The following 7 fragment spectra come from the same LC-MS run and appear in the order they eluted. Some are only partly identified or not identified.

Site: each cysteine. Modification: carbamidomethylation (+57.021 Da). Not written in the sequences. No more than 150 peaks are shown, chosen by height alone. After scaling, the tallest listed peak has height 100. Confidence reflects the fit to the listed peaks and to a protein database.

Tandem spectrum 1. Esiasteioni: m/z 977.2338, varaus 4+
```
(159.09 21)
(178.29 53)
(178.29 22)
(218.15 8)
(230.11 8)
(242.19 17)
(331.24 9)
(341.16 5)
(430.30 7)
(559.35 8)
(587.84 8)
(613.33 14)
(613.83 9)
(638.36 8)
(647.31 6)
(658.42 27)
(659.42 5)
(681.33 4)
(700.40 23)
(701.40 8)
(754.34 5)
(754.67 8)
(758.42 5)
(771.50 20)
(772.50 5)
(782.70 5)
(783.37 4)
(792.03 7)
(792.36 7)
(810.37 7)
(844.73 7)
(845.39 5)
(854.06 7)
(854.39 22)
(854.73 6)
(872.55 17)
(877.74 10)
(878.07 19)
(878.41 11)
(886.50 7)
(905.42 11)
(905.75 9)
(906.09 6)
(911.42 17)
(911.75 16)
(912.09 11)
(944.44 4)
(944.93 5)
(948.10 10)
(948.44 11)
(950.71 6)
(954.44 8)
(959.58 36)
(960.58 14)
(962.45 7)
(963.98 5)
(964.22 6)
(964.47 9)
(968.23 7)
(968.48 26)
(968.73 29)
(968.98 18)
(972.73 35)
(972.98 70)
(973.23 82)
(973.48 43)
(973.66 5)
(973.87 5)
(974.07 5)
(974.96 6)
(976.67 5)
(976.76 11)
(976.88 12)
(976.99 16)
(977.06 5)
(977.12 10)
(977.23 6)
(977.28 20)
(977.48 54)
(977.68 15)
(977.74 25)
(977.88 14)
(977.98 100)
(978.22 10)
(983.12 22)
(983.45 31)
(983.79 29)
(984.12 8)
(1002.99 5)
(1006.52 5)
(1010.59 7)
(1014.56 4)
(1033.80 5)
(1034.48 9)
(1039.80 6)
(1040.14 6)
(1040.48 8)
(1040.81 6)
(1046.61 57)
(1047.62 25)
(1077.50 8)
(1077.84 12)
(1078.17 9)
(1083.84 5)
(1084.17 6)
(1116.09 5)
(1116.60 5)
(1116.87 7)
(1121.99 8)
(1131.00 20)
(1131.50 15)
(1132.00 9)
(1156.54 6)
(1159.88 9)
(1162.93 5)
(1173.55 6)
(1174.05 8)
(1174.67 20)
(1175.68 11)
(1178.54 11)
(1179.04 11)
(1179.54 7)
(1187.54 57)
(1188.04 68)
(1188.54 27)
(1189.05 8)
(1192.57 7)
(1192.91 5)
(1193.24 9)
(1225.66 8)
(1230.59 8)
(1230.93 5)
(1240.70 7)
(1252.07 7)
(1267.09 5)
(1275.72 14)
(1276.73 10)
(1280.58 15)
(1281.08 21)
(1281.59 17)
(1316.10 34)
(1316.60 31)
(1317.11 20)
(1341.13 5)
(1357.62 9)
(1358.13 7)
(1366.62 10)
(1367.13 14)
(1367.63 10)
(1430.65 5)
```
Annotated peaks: 218.15: y2 +AK, 331.24: y3 +L, 430.30: y4 +V, 559.35: y5 +E, 658.42: y6 +V, 771.50: y7 +L, 872.55: y8 +T, 959.58: y9 +S, 1046.61: y10 +S, 1174.67: y11 +Q, 587.84: y11^2, 1275.72: y12 +T, 638.36: y12^2, 647.31: b5, 810.37: b6 +Y, 944.44: b15^2, 1131.00: b18^2 +PM[+15.9949]E, 754.34: b18^3, 1187.54: b19^2 +I, 792.03: b19^3, 1280.58: b20^2 +W, 854.06: b20^3, 1316.10: b21^2 +A, 877.74: b21^3, 1366.62: b22^2 +T, 911.42: b22^3, 1430.65: b23^2 +Q, 983.12: b24^3 +S, 1192.57: b30^3, 1121.99: b18-18^2, 1178.54: b19-18^2, 1357.62: b22-18^2, 972.73: precursor-18^4, 972.98: precursor-17^4, 977.23: precursor^4, 230.11: internal TQ, 159.09: Imm-W, 659.42: y6 M+1, 754.67: b18^3 M+1, 772.50: y7 M+1, 792.36: b19^3 M+1, 878.07: b21^3 M+1, 878.41: b21^3 M+2, 911.75: b22^3 M+1, 912.09: b22^3 M+2, 944.93: b15^2 M+1, 960.58: y9 M+1, 973.23: precursor-17^4 M+1, 973.48: precursor-17^4 M+2, 983.45: b24^3 M+1, 983.79: b24^3 M+2, 984.12: b24^3 M+3, 1047.62: y10 M+1, 1131.50: b18^2 M+1, 1132.00: b18^2 M+2, 1175.68: y11 M+1, 1179.04: b19-18^2 M+1, 1179.54: b19-18^2 M+2, 1188.04: b19^2 M+1, 1188.54: b19^2 M+2, 1189.05: b19^2 M+3, 1192.91: b30^3 M+1, 1193.24: b30^3 M+2, 1276.73: y12 M+1, 1281.08: b20^2 M+1, 1281.59: b20^2 M+2, 1316.60: b21^2 M+1, 1317.11: b21^2 M+2, 1358.13: b22-18^2 M+1, 1367.13: b22^2 M+1, 1367.63: b22^2 M+2
Candidates:
* EFEQIYPKPGW[+31.9898]VEHDPM[+15.9949]EIWATQSSTLVEVLAK (65%)
* EFEQIYPKP[+15.9949]GW[+31.9898]VEHDPMEIWATQSSTLVEVLAK (10%)
Localization is not certain.

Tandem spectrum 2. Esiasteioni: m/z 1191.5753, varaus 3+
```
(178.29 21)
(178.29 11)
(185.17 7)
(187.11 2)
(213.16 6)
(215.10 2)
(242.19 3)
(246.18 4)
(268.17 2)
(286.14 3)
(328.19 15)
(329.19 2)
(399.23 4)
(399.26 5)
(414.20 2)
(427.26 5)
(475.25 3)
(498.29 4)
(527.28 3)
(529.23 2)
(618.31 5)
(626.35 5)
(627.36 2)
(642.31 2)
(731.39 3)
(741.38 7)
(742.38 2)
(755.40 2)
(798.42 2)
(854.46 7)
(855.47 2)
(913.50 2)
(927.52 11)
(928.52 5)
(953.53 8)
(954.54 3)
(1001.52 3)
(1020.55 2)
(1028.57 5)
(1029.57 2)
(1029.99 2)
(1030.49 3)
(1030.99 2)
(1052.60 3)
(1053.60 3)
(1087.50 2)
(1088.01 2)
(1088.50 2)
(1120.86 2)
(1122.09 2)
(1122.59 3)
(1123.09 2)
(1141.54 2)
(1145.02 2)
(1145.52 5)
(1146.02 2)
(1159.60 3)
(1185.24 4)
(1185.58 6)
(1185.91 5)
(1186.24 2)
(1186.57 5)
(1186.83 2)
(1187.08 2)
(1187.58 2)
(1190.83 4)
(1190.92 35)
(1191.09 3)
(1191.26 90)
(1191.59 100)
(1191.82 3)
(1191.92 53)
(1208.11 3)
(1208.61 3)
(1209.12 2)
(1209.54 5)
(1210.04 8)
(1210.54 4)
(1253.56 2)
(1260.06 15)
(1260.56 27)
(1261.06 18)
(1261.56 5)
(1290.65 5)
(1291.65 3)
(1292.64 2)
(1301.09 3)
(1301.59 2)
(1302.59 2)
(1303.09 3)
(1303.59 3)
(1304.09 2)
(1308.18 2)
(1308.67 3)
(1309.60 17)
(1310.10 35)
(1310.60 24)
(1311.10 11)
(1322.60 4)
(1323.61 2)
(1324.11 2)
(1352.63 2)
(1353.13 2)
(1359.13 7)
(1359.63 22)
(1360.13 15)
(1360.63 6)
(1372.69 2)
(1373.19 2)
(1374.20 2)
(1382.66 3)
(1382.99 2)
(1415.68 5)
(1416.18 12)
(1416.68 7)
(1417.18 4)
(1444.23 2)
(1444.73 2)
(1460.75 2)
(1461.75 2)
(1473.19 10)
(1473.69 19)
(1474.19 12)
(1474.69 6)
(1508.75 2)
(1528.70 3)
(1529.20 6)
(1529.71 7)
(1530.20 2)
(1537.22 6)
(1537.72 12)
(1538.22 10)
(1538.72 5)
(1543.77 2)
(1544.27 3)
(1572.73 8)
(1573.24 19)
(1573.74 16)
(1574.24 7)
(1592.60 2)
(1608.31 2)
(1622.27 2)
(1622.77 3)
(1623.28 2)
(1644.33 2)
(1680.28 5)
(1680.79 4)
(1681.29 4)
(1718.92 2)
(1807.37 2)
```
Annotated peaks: 246.18: y2 +VK, 475.25: y5 +GGD, 618.31: y6 +E[+14.0157], 731.39: y7 +I, 927.52: y9 +PV, 1028.57: y10 +T, 1159.60: y11 +M, 1290.65: y12 +M, 1460.75: y14 +GI, 213.16: b2 +LV, 328.19: b3 +D, 427.26: b4 +V, 498.29: b5 +A, 626.35: b6 +Q, 741.38: b7 +D, 854.46: b8 +L, 953.53: b9 +V, 1052.60: b10 +V, 185.17: a2, 399.26: a4, 286.14: internal DVA, 414.20: internal DVAQ, 329.19: b3 M+1, 627.36: b6 M+1, 742.38: b7 M+1, 855.47: b8 M+1, 928.52: y9 M+1, 954.54: b9 M+1, 1029.57: y10 M+1, 1053.60: b10 M+1, 1291.65: y12 M+1, 1292.64: y12 M+2, 1461.75: y14 M+1
Candidates:
* LVDVAQDLVVTEDDCGTH[+15.9949]EGIMMTPVIE[+14.0157]GGDVK (85%)
PTMs: oxidation on H18 and methylation on E28 | Elemental formula: C150H246N38O56S3

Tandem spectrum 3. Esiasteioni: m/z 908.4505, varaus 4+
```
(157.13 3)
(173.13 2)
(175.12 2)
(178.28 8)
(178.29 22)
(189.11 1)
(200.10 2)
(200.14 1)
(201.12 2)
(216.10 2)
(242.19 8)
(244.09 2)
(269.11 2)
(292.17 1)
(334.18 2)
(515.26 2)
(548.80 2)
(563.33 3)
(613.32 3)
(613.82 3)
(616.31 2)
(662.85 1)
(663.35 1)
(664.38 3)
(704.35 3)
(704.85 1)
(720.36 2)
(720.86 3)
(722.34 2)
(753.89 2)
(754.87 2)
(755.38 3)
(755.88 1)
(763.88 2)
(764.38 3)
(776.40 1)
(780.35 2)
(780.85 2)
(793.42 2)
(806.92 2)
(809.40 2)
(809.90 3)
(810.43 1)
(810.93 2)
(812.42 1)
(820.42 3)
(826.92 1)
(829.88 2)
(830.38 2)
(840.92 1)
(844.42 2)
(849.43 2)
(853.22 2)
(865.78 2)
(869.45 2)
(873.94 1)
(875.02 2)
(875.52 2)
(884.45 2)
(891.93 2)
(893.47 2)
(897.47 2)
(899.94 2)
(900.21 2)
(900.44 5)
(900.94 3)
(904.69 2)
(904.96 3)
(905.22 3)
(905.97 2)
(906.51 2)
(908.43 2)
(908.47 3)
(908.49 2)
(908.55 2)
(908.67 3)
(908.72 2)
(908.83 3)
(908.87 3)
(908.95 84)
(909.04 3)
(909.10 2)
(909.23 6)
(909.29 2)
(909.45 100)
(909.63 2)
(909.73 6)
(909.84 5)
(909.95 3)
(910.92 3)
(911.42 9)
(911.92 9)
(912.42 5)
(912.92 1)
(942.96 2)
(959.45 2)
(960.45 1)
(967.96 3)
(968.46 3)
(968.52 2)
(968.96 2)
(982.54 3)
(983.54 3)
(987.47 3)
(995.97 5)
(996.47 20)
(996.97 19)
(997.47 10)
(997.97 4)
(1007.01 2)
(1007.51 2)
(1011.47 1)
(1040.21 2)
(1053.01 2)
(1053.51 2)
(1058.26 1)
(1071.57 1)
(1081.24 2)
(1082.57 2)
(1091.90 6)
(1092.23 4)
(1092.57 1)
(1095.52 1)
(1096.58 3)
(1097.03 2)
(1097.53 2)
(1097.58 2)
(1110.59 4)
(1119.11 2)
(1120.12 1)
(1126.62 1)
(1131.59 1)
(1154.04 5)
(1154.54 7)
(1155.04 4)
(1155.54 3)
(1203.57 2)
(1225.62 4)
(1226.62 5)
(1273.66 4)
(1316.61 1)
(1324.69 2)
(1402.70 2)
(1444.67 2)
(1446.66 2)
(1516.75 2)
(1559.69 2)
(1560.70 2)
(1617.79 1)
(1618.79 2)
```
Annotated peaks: 844.42: y7, 959.45: y8 +N[+0.9840], 1316.61: y11 +DEI, 1444.67: y13 +GA, 1559.69: y14 +D, 780.35: y14^2, 829.88: y15^2 +V, 911.42: y16^2 +Y, 967.96: y17^2 +I, 996.47: y18^2 +G, 1053.01: y19^2 +L, 1154.04: y21^2 +DS, 1203.57: y22^2 +V, 201.12: b2 +SL, 869.45: b8, 982.54: b9 +L, 1096.58: b10 +N, 548.80: b10^2, 1225.62: b11 +E, 613.32: b11^2, 1324.69: b12 +V, 662.85: b12^2, 720.36: b13^2 +D, 763.88: b14^2 +S, 820.42: b15^2 +L, 242.19: y2-18, 987.47: y18-18^2, 754.87: b14-18^2, 173.13: a2, 244.09: internal DGA, 334.18: internal GIY, 613.82: b11^2 M+1, 663.35: b12^2 M+1, 720.86: b13^2 M+1, 755.38: b14-18^2 M+1, 755.88: b14-18^2 M+2, 780.85: y14^2 M+1, 830.38: y15^2 M+1, 911.92: y16^2 M+1, 912.42: y16^2 M+2, 912.92: y16^2 M+3, 960.45: y8 M+1, 968.46: y17^2 M+1, 968.96: y17^2 M+2, 983.54: b9 M+1, 996.97: y18^2 M+1, 997.47: y18^2 M+2, 997.97: y18^2 M+3, 1053.51: y19^2 M+1, 1097.58: b10 M+1, 1154.54: y21^2 M+1, 1155.04: y21^2 M+2, 1155.54: y21^2 M+3, 1226.62: b11 M+1, 1560.70: y14 M+1
Candidates:
* SLGIHVFDLNEVDSLGIYVDGADEIN[+0.9840]GHMQMIK (90%)
PTMs: deamidation on N26 | Elemental formula: C159H248N40O53S2 | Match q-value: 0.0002

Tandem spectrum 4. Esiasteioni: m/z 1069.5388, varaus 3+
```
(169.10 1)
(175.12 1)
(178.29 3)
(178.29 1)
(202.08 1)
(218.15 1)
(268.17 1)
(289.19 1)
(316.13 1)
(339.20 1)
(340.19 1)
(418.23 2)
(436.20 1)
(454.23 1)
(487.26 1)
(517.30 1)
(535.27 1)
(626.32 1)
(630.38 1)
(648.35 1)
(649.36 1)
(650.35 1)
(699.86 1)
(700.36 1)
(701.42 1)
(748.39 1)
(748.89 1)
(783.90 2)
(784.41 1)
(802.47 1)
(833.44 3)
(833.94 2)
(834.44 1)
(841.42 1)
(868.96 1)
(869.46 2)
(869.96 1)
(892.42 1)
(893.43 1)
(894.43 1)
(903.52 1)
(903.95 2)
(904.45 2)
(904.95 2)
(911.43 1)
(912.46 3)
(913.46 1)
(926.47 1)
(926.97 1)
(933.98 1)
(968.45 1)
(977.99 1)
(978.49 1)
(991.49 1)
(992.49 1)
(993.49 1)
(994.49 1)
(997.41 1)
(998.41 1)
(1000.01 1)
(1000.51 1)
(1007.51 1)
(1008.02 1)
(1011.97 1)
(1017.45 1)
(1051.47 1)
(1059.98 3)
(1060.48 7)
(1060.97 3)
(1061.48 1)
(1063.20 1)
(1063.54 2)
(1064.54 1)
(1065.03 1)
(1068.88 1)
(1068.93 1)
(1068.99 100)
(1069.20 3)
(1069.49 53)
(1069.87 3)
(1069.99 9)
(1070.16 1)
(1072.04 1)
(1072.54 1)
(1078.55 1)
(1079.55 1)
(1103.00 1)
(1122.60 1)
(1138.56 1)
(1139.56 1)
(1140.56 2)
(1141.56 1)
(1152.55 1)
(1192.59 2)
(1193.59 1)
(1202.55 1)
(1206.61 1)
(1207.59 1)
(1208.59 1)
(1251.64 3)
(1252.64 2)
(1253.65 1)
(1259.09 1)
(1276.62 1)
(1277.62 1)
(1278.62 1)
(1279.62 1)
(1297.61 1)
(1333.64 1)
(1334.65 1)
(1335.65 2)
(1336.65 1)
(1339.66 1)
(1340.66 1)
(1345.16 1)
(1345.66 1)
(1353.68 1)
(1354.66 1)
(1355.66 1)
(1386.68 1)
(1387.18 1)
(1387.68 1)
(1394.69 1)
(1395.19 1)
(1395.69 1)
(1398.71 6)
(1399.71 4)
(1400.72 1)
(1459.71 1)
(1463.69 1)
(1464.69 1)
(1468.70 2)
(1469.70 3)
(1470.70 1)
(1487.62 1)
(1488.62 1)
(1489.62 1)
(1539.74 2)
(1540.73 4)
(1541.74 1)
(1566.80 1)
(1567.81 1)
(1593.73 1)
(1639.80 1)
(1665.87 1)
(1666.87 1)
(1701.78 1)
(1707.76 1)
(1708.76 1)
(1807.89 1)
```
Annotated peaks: none made
Candidates: unidentified

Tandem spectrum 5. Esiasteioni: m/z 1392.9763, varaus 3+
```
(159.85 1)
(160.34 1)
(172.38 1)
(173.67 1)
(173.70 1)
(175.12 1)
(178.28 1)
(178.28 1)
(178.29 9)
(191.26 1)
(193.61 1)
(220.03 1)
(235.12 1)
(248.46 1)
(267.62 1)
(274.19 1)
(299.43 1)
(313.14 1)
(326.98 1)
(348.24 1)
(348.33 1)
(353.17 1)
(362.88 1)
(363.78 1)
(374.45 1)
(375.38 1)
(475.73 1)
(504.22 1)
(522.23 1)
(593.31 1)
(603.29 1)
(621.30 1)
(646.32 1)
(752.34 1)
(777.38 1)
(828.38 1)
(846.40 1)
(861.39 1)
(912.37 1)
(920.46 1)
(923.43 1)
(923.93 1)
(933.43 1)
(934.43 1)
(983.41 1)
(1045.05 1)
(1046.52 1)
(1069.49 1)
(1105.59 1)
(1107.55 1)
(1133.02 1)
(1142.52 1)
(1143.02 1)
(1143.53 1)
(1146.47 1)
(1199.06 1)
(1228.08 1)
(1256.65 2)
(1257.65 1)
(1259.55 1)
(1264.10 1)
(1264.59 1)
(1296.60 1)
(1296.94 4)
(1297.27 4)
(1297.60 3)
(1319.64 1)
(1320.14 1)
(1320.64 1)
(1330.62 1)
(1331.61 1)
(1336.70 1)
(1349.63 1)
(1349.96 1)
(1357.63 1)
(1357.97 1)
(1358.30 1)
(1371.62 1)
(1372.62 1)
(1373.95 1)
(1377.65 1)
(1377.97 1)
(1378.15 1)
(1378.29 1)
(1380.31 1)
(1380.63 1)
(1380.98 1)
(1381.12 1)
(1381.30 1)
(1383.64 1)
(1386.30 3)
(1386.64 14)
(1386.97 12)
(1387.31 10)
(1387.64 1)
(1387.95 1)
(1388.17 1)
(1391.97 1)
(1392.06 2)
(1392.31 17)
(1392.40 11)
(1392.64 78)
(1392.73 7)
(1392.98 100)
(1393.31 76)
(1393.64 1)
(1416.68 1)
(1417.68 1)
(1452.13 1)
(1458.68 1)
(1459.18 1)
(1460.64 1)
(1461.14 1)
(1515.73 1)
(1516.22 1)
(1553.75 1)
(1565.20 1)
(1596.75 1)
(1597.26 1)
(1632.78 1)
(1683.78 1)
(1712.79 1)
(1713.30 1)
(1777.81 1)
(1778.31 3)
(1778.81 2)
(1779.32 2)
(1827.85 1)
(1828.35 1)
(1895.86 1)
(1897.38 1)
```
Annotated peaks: 175.12: y1 +R, 274.19: y2 +V, 646.32: y5 +NEE, 846.40: y7 +AE, 933.43: y8 +S, 1046.52: y9 +L, 1256.65: y11 +PI, 1416.68: y12 +C, 1553.75: y13 +H, 777.38: y13^2, 923.43: y15^2 +YE, 1142.52: y19^2, 1199.06: y20^2 +L, 1319.64: y23^2 +LAG, 1458.68: y25^2 +YD, 1596.75: y27^2 +YL, 1777.81: y30^2 +MCA, 1296.60: y33^3 +PHV, 522.23: b5, 621.30: b6 +V, 752.34: b7 +M, 912.37: b8 +C, 983.41: b9 +A, 1146.47: b10 +Y, 1259.55: b11 +L, 861.39: b15^2, 1565.20: b27^2, 828.38: y7-18, 1827.85: y15-18, 504.22: b5-18, 603.29: b6-18, 593.31: a6, 1386.30: precursor-18^3, 1386.64: precursor-17^3, 1392.31: precursor^3, 235.12: internal PH, 923.93: y15^2 M+1, 934.43: y8 M+1, 1143.02: y19^2 M+1, 1143.53: y19^2 M+2, 1257.65: y11 M+1, 1296.94: y33^3 M+1, 1297.27: y33^3 M+2, 1297.60: y33^3 M+3, 1320.14: y23^2 M+1, 1320.64: y23^2 M+2, 1386.97: precursor-17^3 M+1, 1387.31: precursor-17^3 M+2, 1387.64: precursor-17^3 M+3, 1392.64: precursor^3 M+1, 1392.98: precursor^3 M+2, 1393.31: precursor^3 M+3, 1417.68: y12 M+1, 1459.18: y25^2 M+1, 1597.26: y27^2 M+1, 1778.31: y30^2 M+1, 1778.81: y30^2 M+2, 1779.32: y30^2 M+3
Candidates:
* EGTPHVMCAYLYDLAGLFSGFYEHCPILSAENEEVR at M+2 (99%)
PTMs: only the fixed ones | Elemental formula: C186H272N46O58S3 | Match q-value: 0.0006

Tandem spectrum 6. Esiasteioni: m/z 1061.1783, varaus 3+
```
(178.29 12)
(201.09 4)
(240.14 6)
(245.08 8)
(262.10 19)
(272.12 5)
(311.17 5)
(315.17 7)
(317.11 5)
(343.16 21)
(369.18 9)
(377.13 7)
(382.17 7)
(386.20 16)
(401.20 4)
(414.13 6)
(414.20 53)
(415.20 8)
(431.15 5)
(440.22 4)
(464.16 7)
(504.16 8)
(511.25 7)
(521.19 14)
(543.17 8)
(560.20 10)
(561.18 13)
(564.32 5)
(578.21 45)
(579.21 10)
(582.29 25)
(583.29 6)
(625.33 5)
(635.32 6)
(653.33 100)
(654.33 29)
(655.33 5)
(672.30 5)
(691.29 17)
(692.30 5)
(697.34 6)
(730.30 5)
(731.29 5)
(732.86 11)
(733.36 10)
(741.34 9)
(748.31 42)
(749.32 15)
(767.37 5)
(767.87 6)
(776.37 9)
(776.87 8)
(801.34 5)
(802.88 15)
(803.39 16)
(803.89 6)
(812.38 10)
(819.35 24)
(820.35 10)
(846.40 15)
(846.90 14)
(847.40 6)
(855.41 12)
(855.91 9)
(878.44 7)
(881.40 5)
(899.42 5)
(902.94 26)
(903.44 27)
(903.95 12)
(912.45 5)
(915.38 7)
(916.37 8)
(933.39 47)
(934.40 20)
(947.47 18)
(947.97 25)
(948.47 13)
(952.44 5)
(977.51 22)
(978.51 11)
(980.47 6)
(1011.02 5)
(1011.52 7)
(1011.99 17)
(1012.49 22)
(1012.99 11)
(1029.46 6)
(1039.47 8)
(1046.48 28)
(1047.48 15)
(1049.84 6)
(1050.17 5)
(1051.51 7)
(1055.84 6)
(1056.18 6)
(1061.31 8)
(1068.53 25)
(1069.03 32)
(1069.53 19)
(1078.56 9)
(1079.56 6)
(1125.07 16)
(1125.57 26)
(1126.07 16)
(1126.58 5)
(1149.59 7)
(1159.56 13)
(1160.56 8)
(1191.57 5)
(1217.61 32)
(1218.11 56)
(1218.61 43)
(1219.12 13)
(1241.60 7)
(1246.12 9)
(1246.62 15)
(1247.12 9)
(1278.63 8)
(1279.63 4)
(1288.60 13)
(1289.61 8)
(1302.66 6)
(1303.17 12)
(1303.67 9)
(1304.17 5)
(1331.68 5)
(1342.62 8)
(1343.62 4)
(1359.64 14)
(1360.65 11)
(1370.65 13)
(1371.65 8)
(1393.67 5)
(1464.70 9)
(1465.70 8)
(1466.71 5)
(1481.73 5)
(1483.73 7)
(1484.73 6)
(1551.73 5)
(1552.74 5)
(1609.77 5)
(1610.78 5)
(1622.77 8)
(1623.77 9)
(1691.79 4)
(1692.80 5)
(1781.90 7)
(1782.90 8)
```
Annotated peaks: 262.10: y2 +NE, 377.13: y3 +D, 464.16: y4 +S, 521.19: y5 +G, 578.21: y6 +G, 691.29: y7 +L, 748.31: y8 +G, 819.35: y9 +A, 933.39: y10 +N, 1046.48: y11 +L, 1159.56: y12 +L, 1288.60: y13 +E, 1359.64: y14 +A, 343.16: b4, 414.20: b5 +A, 511.25: b6 +P, 582.29: b7 +A, 653.33: b8 +A, 878.44: b10 +PQ, 977.51: b11 +V, 1078.56: b12 +T, 1149.59: b13 +A, 1278.63: b14 +E, 1393.67: b15 +D, 1464.70: b16 +A, 1551.73: b17 +S, 1622.77: b18 +A, 245.08: y2-17, 504.16: y5-17, 560.20: y6-18, 561.18: y6-17, 730.30: y8-18, 731.29: y8-17, 801.34: y9-18, 915.38: y10-18, 916.37: y10-17, 1029.46: y11-17, 1342.62: y14-17, 635.32: b8-18, 1691.79: b19-18, 315.17: a4, 386.20: a5, 625.33: a8, 201.09: internal GE[+14.0157], 240.14: internal APA, 272.12: internal AGE[+14.0157], 311.17: internal APAA, 317.11: internal SDN, 369.18: internal GE[+14.0157]AP, 401.20: internal VTAE, 564.32: internal PAAPQV, 415.20: b5 M+1, 579.21: y6 M+1, 583.29: b7 M+1, 654.33: b8 M+1, 655.33: b8 M+2, 692.30: y7 M+1, 749.32: y8 M+1, 820.35: y9 M+1, 934.40: y10 M+1, 978.51: b11 M+1, 1047.48: y11 M+1, 1079.56: b12 M+1, 1160.56: y12 M+1, 1279.63: b14 M+1, 1289.61: y13 M+1, 1343.62: y14-17 M+1, 1360.65: y14 M+1, 1465.70: b16 M+1, 1466.71: b16 M+2, 1552.74: b17 M+1, 1623.77: b18 M+1, 1692.80: b19-18 M+1
Candidates:
* AAGE[+14.0157]APAAPQVTAEDASASLAELLNAGLGGSDNE (85%)
PTMs: methylation on E4 | Elemental formula: C132H213N37O54 | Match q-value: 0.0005

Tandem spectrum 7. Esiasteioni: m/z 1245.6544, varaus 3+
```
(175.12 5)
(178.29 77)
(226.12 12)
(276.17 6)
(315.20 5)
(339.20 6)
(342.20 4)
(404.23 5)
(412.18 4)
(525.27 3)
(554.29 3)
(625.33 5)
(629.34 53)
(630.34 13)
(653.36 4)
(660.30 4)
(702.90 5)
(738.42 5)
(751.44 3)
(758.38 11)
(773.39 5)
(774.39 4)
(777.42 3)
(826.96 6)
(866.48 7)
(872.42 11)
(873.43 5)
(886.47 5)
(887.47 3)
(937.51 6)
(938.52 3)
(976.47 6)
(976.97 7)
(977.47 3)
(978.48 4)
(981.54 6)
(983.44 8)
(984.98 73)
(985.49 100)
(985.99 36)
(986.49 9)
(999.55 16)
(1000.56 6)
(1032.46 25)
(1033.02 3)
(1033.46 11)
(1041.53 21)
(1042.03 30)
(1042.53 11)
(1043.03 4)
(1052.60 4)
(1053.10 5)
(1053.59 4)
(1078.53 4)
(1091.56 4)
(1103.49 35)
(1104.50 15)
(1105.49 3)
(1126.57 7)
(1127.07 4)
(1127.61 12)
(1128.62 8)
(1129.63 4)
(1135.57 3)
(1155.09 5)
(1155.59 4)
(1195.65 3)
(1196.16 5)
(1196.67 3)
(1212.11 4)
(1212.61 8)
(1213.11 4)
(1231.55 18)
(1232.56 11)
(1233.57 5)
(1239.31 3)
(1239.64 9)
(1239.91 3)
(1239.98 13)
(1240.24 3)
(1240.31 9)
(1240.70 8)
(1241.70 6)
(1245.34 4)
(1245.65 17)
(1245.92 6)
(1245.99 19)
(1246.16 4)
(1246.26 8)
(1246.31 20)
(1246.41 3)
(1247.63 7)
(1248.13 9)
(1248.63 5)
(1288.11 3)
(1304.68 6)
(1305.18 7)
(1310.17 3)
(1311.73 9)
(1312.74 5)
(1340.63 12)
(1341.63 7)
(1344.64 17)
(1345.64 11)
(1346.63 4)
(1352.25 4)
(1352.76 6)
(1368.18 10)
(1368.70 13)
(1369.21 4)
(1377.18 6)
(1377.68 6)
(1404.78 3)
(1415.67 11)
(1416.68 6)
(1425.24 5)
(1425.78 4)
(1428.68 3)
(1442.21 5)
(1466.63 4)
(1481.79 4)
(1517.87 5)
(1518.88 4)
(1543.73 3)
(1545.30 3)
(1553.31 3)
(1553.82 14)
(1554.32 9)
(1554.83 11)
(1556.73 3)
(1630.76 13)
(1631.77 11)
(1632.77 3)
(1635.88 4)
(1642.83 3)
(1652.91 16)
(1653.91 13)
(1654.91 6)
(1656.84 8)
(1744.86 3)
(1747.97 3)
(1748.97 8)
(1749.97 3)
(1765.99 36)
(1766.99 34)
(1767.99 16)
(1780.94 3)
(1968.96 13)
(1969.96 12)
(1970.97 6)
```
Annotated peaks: 175.12: y1 +R, 276.17: y2 +T, 404.23: y3 +Q, 629.34: y5 +PQ, 758.38: y6 +E, 872.42: y7 +N, 1032.46: y8 +C, 1103.49: y9 +A, 1231.55: y10 +Q, 1344.64: y11 +L, 1415.67: y12 +A, 1543.73: y13 +Q, 1630.76: y14 +S, 1968.96: y17 +PQI, 984.98: y17^2, 1041.53: y18^2 +L, 1155.09: y20^2 +QV, 1212.11: y21^2 +N, 1247.63: y22^2 +A, 660.30: b6, 773.39: b7 +I, 886.47: b8 +L, 999.55: b9 +L, 1127.61: b10 +Q, 1240.70: b11 +L, 1311.73: b12 +A, 1425.78: b13 +N, 1652.91: b15 +QV, 1765.99: b16 +L, 976.47: y17-17^2, 1033.02: y18-17^2, 981.54: b9-18, 1635.88: b15-17, 1747.97: b16-18, 1748.97: b16-17, 1239.31: precursor-18^3, 1239.64: precursor-17^3, 226.12: internal PQ, 339.20: internal LPQ, 412.18: internal PQGE, 525.27: internal PQGEI, 554.29: internal PQISQ, 625.33: internal PQISQA, 630.34: y5 M+1, 774.39: b7 M+1, 873.43: y7 M+1, 887.47: b8 M+1, 976.97: y17-17^2 M+1, 977.47: y17-17^2 M+2, 985.49: y17^2 M+1, 985.99: y17^2 M+2, 986.49: y17^2 M+3, 1000.56: b9 M+1, 1033.46: y8 M+1, 1042.03: y18^2 M+1, 1042.53: y18^2 M+2, 1043.03: y18^2 M+3, 1104.50: y9 M+1, 1128.62: b10 M+1, 1129.63: b10 M+2, 1155.59: y20^2 M+1, 1212.61: y21^2 M+1, 1213.11: y21^2 M+2, 1232.56: y10 M+1, 1233.57: y10 M+2, 1239.98: precursor-17^3 M+1, 1240.31: precursor-17^3 M+2, 1241.70: b11 M+1, 1248.13: y22^2 M+1, 1248.63: y22^2 M+2, 1312.74: b12 M+1, 1345.64: y11 M+1, 1346.63: y11 M+2, 1416.68: y12 M+1, 1631.77: y14 M+1, 1632.77: y14 M+2, 1653.91: b15 M+1, 1654.91: b15 M+2, 1749.97: b16-17 M+1, 1766.99: b16 M+1, 1767.99: b16 M+2, 1969.96: y17 M+1, 1970.97: y17 M+2
Candidates:
* FTPQGEILLQLANQVLPQISQALQACNEPQQTR at M+1 (99%)
PTMs: only the fixed ones | Elemental formula: C162H265N47O52S | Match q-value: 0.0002

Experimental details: This one is from Escherichia coli. Experimental condition: fraction: peptide SEC fraction 5. The protease used was trypsin. Acquired on Orbitrap Fusion Lumos with HCD.